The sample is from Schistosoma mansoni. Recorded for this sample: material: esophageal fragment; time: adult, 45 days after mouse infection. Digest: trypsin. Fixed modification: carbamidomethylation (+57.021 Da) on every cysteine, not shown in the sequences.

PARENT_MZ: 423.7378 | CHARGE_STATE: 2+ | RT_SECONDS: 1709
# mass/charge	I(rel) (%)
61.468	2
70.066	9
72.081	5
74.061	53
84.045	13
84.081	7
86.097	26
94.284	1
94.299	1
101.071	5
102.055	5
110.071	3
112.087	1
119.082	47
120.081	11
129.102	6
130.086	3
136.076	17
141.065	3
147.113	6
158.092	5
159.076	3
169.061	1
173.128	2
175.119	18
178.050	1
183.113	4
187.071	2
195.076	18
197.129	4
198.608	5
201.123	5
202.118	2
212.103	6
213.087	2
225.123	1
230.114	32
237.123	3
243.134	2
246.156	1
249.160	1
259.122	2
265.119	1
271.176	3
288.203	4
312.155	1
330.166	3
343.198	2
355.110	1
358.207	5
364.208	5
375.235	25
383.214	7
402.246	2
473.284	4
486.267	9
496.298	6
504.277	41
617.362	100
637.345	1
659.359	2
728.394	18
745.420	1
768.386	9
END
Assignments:
mz,ion
175.12,y1+ +R
288.20,y2+ +L
375.24,y3+ +S
504.28,y4+ +E
617.36,y5+ +L
745.42,y6+ +Q
230.11,b2+ +TQ
343.20,b3+ +L
158.09,y1-NH3+
271.18,y2-NH3+
358.21,y3-NH3+
486.27,y4-H2O+
728.39,y6-NH3+
364.21,y6-H2O++
212.10,b2-H2O+
213.09,b2-NH3+
74.06,a1+
202.12,a2+
173.13,SL-CO internal
183.11,SL-H2O internal
201.12,SL internal
225.12,LE-H2O internal
243.13,LE internal
312.16,LES-H2O internal
330.17,LES internal
84.05,E-H2O immonium
86.10,L/I immonium
101.07,Q immonium
102.06,E immonium
112.09,R-NH3 immonium
Best match: TQLESLR (very strong)
Molecular formula: C35H63N11O13
Calculated mass: 845.4607 Da
Matched intensity: 67%
From protein: Putative hsp40, subfamily A, members 1,2,4 (G4V805)